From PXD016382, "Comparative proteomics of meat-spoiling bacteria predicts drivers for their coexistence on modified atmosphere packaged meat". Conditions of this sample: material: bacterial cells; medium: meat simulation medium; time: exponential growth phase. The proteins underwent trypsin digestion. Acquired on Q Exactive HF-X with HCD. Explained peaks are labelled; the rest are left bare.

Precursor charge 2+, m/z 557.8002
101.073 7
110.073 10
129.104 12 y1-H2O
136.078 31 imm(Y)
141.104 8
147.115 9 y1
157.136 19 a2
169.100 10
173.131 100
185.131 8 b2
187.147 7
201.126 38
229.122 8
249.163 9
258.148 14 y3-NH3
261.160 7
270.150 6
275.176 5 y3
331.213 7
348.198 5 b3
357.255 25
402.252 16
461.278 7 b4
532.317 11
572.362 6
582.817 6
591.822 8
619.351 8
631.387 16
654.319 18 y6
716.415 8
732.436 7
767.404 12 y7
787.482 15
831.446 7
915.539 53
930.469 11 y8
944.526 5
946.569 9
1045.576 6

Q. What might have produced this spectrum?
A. ALYLSYEAGK (near certain)

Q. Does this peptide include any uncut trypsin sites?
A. No site was missed.

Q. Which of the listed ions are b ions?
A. b2, b3 and b4.

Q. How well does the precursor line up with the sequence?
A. Calculation gives m/z 557.7926, hence an error of +13.6 ppm.